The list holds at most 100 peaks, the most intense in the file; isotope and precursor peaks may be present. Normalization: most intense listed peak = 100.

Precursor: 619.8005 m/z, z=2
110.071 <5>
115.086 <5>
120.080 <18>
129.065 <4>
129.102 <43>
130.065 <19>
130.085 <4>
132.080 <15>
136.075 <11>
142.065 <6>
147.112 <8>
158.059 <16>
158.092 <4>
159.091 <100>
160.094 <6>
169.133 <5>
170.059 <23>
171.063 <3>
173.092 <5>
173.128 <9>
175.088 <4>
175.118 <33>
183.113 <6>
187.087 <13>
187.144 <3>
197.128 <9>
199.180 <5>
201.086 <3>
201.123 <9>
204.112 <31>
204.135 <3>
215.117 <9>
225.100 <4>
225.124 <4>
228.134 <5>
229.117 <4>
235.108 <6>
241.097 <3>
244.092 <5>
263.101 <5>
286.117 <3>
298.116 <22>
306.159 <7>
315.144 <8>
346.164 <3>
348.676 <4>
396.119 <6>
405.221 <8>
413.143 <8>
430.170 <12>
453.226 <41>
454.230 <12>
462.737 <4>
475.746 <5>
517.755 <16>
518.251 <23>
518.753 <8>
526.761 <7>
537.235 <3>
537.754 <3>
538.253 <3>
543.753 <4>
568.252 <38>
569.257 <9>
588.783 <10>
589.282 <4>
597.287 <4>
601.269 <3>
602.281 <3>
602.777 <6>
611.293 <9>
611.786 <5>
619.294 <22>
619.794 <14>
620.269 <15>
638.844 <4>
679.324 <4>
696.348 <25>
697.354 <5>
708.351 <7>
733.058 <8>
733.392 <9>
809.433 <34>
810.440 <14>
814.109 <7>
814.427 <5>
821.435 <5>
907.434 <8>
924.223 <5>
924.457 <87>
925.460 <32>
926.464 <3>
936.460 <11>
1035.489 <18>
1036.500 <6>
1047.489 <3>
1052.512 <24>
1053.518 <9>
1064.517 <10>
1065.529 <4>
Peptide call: WQDLKDFMR
Estimated confidence: 99%
Chemical formula: C56H83N15O15S | Monoisotopic mass: 1237.5914 Da | Matched intensity: 59% | Bond coverage: 8 of 8 | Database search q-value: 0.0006 | Peptide ends: one end was not made by the enzyme
Peak assignments: 175.118 y1, 306.159 y2, 453.226 y3, 568.252 y4, 696.348 y5, 348.676 y5^2, 809.433 y6, 405.221 y6^2, 924.457 y7, 462.737 y7^2, 1052.512 y8, 526.761 y8^2, 315.144 b2, 430.170 b3, 158.092 y1-17, 679.324 y5-17, 907.434 y7-17, 1035.489 y8-17, 517.755 y8-18^2, 518.251 y8-17^2, 298.116 b2-17, 413.143 b3-17, 611.293 precursor-17^2, 201.123 int DL-28, 229.117 int DL, 235.108 int DF-28, 244.092 int QD, 263.101 int DF, 120.080 imm F, 159.091 imm W, 160.094 imm W M+1, 454.230 y3 M+1, 518.753 y8-17^2 M+1, 569.257 y4 M+1, 697.354 y5 M+1, 810.440 y6 M+1, 925.460 y7 M+1, 926.464 y7 M+2, 1036.500 y8-17 M+1, 1053.518 y8 M+1

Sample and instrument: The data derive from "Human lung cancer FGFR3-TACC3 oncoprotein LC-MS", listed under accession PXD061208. Species of origin: Homo sapiens. Sample details: strain: A549; material: cell lysate immunoprecipitate; genotype: FGFR3 overexpression; extract: anti-FLAG immunoprecipitation. Digestion of the proteins employed trypsin. Instrument and fragmentation method: Orbitrap Exploris 480, HCD.